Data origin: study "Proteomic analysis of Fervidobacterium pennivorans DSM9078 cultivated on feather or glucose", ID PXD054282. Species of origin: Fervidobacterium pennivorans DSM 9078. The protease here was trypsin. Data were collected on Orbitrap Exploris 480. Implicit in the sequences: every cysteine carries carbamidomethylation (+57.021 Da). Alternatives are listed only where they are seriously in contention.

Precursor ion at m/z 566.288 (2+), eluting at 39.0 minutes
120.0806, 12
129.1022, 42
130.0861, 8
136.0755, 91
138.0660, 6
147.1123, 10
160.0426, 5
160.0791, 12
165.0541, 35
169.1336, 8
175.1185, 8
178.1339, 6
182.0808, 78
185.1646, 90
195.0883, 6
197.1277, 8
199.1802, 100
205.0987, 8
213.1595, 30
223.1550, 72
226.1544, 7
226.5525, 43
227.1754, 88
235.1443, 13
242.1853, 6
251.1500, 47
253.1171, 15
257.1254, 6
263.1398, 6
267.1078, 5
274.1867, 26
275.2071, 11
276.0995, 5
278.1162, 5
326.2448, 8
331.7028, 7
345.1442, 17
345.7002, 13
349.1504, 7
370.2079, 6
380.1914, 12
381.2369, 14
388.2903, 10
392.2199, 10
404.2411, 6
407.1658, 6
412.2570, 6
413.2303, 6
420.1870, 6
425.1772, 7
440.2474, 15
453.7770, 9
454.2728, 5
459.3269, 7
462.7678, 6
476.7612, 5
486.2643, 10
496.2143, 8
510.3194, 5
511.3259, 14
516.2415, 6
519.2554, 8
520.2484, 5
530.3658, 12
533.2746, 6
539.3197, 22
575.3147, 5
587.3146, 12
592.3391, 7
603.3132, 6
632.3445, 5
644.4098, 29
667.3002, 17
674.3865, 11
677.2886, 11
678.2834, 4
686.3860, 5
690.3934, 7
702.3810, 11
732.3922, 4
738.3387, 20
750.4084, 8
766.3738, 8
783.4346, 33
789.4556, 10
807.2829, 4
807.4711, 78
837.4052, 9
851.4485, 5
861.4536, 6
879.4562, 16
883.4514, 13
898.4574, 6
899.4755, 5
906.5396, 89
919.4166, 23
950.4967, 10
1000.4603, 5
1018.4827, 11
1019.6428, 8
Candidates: {"IVIEHGTEAY": "low", "LVIEHGTEAY": "low"}
I/L variants: identical fragment masses.
Neutral mass: 1130.561 Da
Ions assigned (first sequence): 182.08 y1, 253.12 y2, 677.29 y6, 919.42 y8, 1018.48 y9, 213.16 b2, 326.24 b3, 592.34 b5, 750.41 b7, 879.46 b8, 950.50 b9, 1000.46 y9-H2O, 861.45 b8-H2O, 185.16 a2, 380.19 internal IEH, 425.18 internal EHGT, 136.08 Imm-Y